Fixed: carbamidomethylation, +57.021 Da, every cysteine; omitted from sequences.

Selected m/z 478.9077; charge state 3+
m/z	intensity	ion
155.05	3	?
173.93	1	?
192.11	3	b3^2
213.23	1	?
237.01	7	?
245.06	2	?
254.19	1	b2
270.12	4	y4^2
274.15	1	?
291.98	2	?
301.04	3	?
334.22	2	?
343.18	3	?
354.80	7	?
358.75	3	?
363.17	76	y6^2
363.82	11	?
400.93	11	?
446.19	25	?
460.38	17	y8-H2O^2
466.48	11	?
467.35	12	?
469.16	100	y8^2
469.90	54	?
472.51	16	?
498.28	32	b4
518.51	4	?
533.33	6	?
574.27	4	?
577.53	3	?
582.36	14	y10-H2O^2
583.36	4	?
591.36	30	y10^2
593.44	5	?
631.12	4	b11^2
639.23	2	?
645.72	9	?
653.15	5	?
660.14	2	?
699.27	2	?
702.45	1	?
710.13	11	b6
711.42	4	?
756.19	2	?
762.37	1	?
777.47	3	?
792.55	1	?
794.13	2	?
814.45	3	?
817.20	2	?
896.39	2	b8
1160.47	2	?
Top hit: (+26)-VKEDPDGEHARR
Probability: 0.85
Calculated monoisotopic mass: 1433.7011 Da
Mass error: +0.1 ppm
Bond coverage: 6 of 11
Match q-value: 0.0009
Protein: Heterogeneous nuclear ribonucleoprotein M (HNRNPM, P52272)
Position in protein: 144-155
Species: Homo sapiens
Precursor neutral mass: 1433.701 Da

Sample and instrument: The analysed material came from Homo sapiens. Digest: trypsin. Fragments were measured at unit resolution, so match them within 0.5 m/z.